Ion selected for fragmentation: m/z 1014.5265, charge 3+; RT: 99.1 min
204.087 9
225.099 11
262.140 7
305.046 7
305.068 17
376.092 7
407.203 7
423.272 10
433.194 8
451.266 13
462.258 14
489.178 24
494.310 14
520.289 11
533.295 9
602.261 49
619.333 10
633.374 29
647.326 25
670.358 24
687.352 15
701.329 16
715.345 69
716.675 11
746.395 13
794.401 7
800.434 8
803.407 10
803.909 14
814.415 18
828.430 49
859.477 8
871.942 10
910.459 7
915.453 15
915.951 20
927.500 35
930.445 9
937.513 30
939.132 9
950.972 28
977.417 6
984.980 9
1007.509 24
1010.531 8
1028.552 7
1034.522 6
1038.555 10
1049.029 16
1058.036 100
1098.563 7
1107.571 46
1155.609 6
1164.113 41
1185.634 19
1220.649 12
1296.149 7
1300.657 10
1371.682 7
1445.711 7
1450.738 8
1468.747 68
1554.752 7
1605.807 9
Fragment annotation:
262.140  y2 +DK
462.258  y4 +SL
533.295  y5 +A
670.358  y6 +H
937.513  y9 +PAV
1038.555  y10 +T
1185.634  y11 +F
1300.657  y12 +D
1371.682  y13 +A
1468.747  y14 +P
1605.807  y15 +H
803.407  y15²⁺
871.942  y16²⁺ +H
915.453  y17²⁺ +S
950.972  y18²⁺ +A
1007.509  y19²⁺ +L
1058.036  y20²⁺ +T
1107.571  y21²⁺ +V
1164.113  y22²⁺ +L
1220.649  y23²⁺ +L
1296.149  y24²⁺ +C[+47.9847]
939.132  y26³⁺ +SH
451.266  b4
602.261  b5 +C[+47.9847]
715.345  b6 +L
828.430  b7 +L
927.500  b8 +V
1028.552  b9 +T
1450.738  y14-H2O
794.401  y15-H2O²⁺
1049.029  y20-H2O²⁺
1098.563  y21-H2O²⁺
1155.609  y22-NH3²⁺
1010.531  b9-H2O
423.272  a4
687.352  a6
800.434  a7
225.099  internal-SH
376.092  internal-SHC[+47.9847]
433.194  internal-ASHH
489.178  internal-LSHC[+47.9847]
803.909  y15²⁺ 13C
915.951  y17²⁺ 13C
Match: LLSHC[+47.9847]LLVTLASHHPADFTPAVHASLDK
Confidence: 90%
Runners-up: none close
PTMs: trioxidation on C5
Molecular formula: C135H213N37O41S
Calculated monoisotopic mass: 3040.5440 Da
Mass error: +4.5 ppm
Share of listed intensity explained: 78%
Observed mass: 3040.558 Da

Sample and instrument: This one is from Mus musculus. The sample: material: cerebrospinal fluid. The proteins were cleaved with trypsin. The measurements used Q Exactive HF as the mass spectrometer and HCD for fragmentation.